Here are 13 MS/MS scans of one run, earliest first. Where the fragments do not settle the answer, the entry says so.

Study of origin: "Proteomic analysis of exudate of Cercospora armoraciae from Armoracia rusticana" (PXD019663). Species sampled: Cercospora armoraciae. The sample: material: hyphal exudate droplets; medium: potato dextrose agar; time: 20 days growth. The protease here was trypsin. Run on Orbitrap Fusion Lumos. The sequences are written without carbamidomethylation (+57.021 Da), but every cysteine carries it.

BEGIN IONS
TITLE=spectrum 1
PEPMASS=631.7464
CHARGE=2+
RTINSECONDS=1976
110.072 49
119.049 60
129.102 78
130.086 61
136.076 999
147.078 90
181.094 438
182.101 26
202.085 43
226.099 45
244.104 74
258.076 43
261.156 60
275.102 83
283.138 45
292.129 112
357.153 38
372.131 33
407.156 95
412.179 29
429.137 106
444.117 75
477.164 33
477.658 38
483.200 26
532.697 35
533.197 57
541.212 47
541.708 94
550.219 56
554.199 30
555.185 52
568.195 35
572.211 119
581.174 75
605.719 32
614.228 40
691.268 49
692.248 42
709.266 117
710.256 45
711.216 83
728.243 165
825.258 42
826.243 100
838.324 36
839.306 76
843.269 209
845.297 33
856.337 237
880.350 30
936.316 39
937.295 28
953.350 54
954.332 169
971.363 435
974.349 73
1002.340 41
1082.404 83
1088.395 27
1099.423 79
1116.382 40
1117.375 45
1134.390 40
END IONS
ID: YQDFHCENK with a sodium ion in place of a proton (+21.982 Da); the site is not settled, 0.90
From protein: Uncharacterized protein (CKM354_000434500, A0A9P3FBE7)
Fragment ions: 136.076 imm(Y); 971.363 y7; 856.337 y6; 954.332 y7-NH3; 572.211 y4; 709.266 y5; 292.129 b2; 407.156 b3; 275.102 b2-NH3; 1082.404 y8-NH3; 1099.423 y8; 129.102 y1-H2O; 839.306 y6-NH3; 974.349 a7; 130.086 y1-NH3; 261.156 y2; 550.219 y8++; 953.350 y7-H2O; 555.185 y4-NH3; 110.072 imm(H); 541.212 y8-H2O++; 1117.375 b8 M+1; 692.248 y5-NH3; 1002.340 b7; 1116.382 b8; 838.324 y6-H2O; 554.199 y4-H2O; 412.179 y3

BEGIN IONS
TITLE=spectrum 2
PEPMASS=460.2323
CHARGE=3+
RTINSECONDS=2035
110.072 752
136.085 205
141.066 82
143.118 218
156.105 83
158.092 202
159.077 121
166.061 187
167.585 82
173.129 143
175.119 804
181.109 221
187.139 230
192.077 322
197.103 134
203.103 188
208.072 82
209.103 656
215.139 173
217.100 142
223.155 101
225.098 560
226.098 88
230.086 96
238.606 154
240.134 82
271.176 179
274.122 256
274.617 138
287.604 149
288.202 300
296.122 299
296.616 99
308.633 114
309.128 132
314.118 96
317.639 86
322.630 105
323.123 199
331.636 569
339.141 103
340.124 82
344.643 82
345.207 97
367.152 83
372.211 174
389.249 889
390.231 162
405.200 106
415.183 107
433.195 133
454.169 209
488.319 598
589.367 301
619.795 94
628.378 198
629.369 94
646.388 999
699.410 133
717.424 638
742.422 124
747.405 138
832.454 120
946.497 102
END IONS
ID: AHSHNN[Deamidated]AGTVTLR, 0.98
Cleavages seen: 10 of 12
Fragment ions: 646.388 y6; 389.249 y3; 175.119 y1; 110.072 imm(H); 209.103 b2; 717.424 y7; 488.319 y4; 331.636 b6++; 225.098 internal HS; 589.367 y5; 288.202 y2; 274.122 b5++; 181.109 a2; 454.169 internal SHNN[Deamidated]; 158.092 y1-NH3; 323.123 b6-NH3++; 628.378 y6-H2O; 271.176 y2-NH3; 215.139 internal TL; 217.100 b4++; 197.103 internal HS-CO; 699.410 y7-H2O; 433.195 b4; 159.077 internal GT; 832.454 y8; 415.183 b4-H2O; 405.200 a4; 322.630 b6-H2O++; 339.141 internal SHN; 946.497 y9; 367.152 b7++; 141.066 internal GT-H2O

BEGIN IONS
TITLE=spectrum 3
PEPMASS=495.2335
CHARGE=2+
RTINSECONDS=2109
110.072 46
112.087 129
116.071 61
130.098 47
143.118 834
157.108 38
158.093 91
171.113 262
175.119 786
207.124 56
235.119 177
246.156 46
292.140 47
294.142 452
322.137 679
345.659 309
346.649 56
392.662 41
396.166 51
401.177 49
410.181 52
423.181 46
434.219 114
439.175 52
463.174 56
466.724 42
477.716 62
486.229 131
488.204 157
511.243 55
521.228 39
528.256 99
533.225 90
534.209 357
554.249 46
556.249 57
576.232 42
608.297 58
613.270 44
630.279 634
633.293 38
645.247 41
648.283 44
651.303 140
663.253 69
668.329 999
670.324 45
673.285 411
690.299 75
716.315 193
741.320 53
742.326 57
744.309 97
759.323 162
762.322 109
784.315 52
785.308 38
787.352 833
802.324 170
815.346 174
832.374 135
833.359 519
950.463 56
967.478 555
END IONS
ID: GIEPHGMAR, carrying a sodium ion in place of a proton (+21.982 Da) at an undetermined site, 0.90
Fragment ions: 668.329 y6; 143.118 a2; 787.352 a8; 175.119 y1; 322.137 b3; 294.142 a3; 171.113 b2; 716.315 a7; 235.119 internal PH; 815.346 b8; 802.324 y7-NH3; 651.303 y6-NH3; 486.229 p-H2O++; 112.087 imm(R-NH3); 434.219 y4; 528.256 a5; 744.309 b7; 158.093 y1-NH3; 556.249 b5; 207.124 internal PH-CO; 410.181 y7++; 401.177 b4-H2O; 292.140 internal PHG; 110.072 imm(H); 554.249 y5-NH3; 423.181 internal PHGM; 246.156 y2; 613.270 b6; 466.724 y8++; 157.108 y1-H2O

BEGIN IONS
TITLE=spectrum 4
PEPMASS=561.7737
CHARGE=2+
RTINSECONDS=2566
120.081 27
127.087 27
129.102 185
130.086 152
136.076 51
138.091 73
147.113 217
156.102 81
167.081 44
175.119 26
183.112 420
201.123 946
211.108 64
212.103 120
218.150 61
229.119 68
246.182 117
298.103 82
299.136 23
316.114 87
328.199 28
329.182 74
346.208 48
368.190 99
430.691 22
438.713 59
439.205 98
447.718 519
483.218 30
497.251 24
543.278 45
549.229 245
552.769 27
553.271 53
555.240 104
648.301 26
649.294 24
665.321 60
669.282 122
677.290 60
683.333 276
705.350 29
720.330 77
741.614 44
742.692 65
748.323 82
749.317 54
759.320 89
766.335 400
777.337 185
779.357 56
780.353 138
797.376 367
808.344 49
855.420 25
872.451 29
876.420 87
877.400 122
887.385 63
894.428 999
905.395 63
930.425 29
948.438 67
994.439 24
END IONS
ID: EVPNSIDQAK plus a sodium ion in place of a proton (+21.982 Da), site not determined, 0.90
From protein: Probable glucan endo-1,3-beta-glucosidase eglC (CB0940_09944, A0A2G5HG26)
Fragment ions: 894.428 y8; 201.123 a2; 447.718 y8++; 797.376 y7; 683.333 y6; 549.229 internal PNSID[Cation:Na]; 147.113 y1; 777.337 b7; 129.102 y1-H2O; 130.086 y1-NH3; 780.353 y7-NH3; 877.400 y8-NH3; 212.103 internal PN; 439.205 y8-NH3++; 876.420 y8-H2O; 329.182 y3-NH3; 229.119 b2; 211.108 b2-H2O; 905.395 b8; 887.385 b8-H2O; 218.150 y2; 665.321 y6-H2O; 677.290 internal PNSID[Cation:Na]Q; 438.713 y8-H2O++; 346.208 y3; 483.218 y4; 328.199 y3-H2O; 552.769 p-H2O++; 497.251 y9++; 299.136 internal PNS

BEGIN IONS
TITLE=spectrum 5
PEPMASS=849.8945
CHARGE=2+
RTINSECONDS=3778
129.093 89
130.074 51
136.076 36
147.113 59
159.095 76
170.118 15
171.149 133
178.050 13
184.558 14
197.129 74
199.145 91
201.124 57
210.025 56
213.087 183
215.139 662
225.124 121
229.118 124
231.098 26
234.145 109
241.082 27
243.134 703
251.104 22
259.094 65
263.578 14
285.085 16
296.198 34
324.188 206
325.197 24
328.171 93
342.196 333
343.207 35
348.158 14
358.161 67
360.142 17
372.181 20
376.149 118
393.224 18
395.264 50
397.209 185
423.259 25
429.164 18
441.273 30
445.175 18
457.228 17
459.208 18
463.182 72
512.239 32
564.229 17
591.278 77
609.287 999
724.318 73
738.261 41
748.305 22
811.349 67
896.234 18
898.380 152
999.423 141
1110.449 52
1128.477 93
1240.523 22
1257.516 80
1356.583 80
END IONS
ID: EIVVEETSSDPDYSK with an M+1 precursor, 0.99
Cleavages seen: 13 of 14
Fragment ions: 609.287 y5; 243.134 b2; 215.139 a2; 324.188 b3-H2O; 397.209 y3; 213.087 internal DP; 898.380 y8; 999.423 y9; 171.149 internal VV-CO; 229.118 internal VE; 225.124 b2-H2O; 376.149 internal PDY; 234.145 y2; 1128.477 y10; 199.145 internal VV; 1356.583 y12; 1257.516 y11; 591.278 y5-H2O; 724.318 y6; 463.182 internal PDYS; 811.349 y7; 358.161 internal VEE; 259.094 internal EE; 147.113 y1; 201.124 internal VE-CO; 1110.449 y10-H2O; 136.076 imm(Y); 512.239 y4; 441.273 b4; 241.082 internal EE-H2O; 231.098 internal ET; 423.259 b4-H2O; 251.104 internal YS; 459.208 internal VEET; 457.228 internal VVEE; 360.142 internal EET

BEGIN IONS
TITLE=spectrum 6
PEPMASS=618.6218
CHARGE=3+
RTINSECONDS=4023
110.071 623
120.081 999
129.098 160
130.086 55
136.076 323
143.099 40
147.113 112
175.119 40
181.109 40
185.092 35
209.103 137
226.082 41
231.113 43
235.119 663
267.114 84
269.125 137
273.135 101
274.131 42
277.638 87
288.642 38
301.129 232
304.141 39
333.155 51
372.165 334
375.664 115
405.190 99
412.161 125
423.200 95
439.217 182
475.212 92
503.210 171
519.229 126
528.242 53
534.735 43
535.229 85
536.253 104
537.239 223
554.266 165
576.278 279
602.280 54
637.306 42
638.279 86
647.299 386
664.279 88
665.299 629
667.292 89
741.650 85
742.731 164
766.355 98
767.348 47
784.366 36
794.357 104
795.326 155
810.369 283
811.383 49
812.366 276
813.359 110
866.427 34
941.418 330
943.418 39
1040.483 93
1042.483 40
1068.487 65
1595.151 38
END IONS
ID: HPSTNQFVMYAHYEK with an M+2 precursor, 0.99
Cleavages seen: 10 of 14
Fragment ions: 120.081 imm(F); 235.119 b2; 665.299 b6; 110.071 imm(H); 372.165 internal YAH; 941.418 y7; 136.076 imm(Y); 810.369 y6; 576.278 y4; 812.366 b7; 301.129 internal HY; 537.239 b5; 439.217 y3; 503.210 internal MYAH; 209.103 internal AH; 269.125 b5++; 519.229 b5-H2O; 147.113 y1; 794.357 b7-H2O; 273.135 internal HY-CO; 405.190 b4-H2O; 423.200 b4; 1040.483 y8; 535.229 internal YAHY; 130.086 y1-NH3; 528.242 internal PSTNQ; 333.155 b6++; 637.306 a6; 1042.483 b9; 181.109 internal AH-CO; 304.141 b3-H2O; 288.642 y4++; 185.092 internal PS

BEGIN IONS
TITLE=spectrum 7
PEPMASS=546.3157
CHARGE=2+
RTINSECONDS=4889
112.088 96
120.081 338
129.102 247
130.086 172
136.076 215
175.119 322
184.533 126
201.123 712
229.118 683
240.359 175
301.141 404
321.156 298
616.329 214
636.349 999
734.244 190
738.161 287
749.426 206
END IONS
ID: EVILAAGVYR with an M+1 precursor, 0.75
Fragment ions: 636.349 y6; 201.123 a2; 229.118 b2; 175.119 y1; 321.156 y2-NH3; 136.076 imm(Y); 749.426 y7; 112.088 imm(R-NH3)

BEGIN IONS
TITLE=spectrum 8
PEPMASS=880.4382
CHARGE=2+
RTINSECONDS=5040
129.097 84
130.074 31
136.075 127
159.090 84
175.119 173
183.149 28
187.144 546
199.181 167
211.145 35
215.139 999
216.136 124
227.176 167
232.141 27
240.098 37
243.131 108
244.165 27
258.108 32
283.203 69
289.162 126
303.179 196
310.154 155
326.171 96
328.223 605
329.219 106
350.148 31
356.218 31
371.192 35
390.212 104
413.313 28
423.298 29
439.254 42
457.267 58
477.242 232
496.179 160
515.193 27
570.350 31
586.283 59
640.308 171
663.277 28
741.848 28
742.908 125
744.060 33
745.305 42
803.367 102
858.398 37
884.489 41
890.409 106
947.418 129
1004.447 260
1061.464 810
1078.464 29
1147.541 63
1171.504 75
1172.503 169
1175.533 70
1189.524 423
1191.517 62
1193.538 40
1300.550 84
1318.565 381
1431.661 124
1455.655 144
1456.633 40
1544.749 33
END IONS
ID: TLLLEQGGGSYYSTGGR with an M+1 precursor, 0.99
Cleavages seen: 15 of 16
Fragment ions: 215.139 b2; 1061.464 y11; 328.223 b3; 187.144 a2; 1189.524 y12; 1318.565 y13; 1004.447 y10; 477.242 y5; 175.119 y1; 640.308 y6; 1172.503 y12-NH3; 199.181 internal LL-CO; 227.176 internal LL; 947.418 y9; 136.075 imm(Y); 289.162 y3; 1431.661 y14; 890.409 y8; 390.212 y4; 803.367 y7; 1300.550 y13-H2O; 1171.504 y12-H2O; 240.098 internal EQ-H2O; 371.192 internal LEQ; 1544.749 y15; 258.108 internal EQ; 356.218 internal LLE; 570.350 b5; 423.298 b4-H2O; 232.141 y2

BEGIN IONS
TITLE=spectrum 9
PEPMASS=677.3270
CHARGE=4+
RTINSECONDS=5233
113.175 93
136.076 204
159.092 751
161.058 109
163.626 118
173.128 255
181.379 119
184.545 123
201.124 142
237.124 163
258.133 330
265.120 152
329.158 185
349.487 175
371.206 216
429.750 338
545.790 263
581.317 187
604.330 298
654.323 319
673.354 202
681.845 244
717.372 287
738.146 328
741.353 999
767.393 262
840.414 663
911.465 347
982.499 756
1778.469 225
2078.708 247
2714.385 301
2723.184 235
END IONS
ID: ISAHVHQIFGASNAASDMTYESLQK with an M+1 precursor, 0.85
Cleavages seen: 7 of 24
Fragment ions: 604.330 y5; 717.372 b14++; 545.790 b10++; 767.393 y6; 173.128 a2; 681.845 b13++; 136.076 imm(Y); 581.317 b11++; 201.124 b2

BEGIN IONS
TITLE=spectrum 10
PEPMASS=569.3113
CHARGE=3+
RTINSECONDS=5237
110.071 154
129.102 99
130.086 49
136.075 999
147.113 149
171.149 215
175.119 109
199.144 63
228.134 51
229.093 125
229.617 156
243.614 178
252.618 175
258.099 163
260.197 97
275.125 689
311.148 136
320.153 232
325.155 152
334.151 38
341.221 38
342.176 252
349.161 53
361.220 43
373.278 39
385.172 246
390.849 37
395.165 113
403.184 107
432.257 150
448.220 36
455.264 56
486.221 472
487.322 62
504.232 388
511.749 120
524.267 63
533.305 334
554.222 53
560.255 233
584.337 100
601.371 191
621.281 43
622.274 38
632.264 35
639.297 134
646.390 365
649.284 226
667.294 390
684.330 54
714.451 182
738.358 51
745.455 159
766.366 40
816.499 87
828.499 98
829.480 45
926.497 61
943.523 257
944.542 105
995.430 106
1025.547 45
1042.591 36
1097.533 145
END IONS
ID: VVAGGYSQGAAVITASVR, 0.99
Cleavages seen: 9 of 17
Fragment ions: 136.075 imm(Y); 646.390 y6; 533.305 y5; 171.149 a2; 745.455 y7; 432.257 y4; 175.119 y1; 944.542 y10; 816.499 y8; 199.144 b2; 228.134 internal VAG; 361.220 y3

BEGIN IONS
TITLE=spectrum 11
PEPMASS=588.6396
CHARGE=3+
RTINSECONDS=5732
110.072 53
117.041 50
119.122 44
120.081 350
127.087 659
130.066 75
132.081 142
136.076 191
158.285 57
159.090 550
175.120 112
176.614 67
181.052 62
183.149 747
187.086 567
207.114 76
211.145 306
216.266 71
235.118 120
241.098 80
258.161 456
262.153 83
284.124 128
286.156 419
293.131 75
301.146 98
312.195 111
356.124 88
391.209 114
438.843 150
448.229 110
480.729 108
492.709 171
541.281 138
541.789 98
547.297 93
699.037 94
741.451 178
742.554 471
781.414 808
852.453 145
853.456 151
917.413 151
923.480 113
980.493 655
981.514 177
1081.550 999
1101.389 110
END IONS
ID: VWADPITGAAPHVWSR with an M+1 precursor, 0.99
Cleavages seen: 10 of 15
Fragment ions: 1081.550 y10; 781.414 y6; 183.149 internal PI-CO; 980.493 y9; 159.090 imm(W); 258.161 a2; 286.156 b2; 211.145 internal PI; 853.456 y7 M+1; 852.453 y7; 541.281 y10++; 284.124 internal ADP; 235.118 internal PH; 391.209 y6++; 923.480 y8; 175.120 y1; 448.229 y3; 547.297 y4; 262.153 y2; 110.072 imm(H)

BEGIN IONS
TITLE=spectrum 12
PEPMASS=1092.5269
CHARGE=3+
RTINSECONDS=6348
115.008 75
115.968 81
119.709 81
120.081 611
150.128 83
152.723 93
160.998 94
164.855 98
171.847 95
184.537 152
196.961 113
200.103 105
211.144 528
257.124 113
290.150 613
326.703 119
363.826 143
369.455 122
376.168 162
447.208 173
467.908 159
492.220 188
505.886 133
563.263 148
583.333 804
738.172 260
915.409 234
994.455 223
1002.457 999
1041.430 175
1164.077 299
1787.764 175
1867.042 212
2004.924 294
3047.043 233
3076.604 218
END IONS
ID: AAFMAAQGAQPLIPFDTLNTYHGCDHVATR with an M+2 precursor, 0.60
Fragment ions: 1002.457 y17++; 583.333 y5; 290.150 b3; 120.081 imm(F); 211.144 internal PL; 1164.077 y20++; 915.409 y8; 492.220 b5; 563.263 b6; 257.124 internal AQG; 200.103 internal AQ

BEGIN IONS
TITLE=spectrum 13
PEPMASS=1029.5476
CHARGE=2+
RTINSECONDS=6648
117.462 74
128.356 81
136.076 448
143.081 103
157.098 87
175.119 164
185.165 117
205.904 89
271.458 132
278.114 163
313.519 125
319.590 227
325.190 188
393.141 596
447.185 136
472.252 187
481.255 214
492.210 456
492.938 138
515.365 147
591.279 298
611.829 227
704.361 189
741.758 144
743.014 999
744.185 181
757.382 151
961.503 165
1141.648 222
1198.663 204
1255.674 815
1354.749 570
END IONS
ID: NYDVVIVGGGPAGLSAASALAR, 0.90
Cleavages seen: 8 of 21 | Specificity: one end was not made by the enzyme
Fragment ions: 1255.674 y15; 393.141 b3; 1354.749 y16; 492.210 b4; 136.076 imm(Y); 591.279 b5; 1198.663 y14; 704.361 b6; 175.119 y1; 278.114 b2; 143.081 internal AA; 157.098 internal VG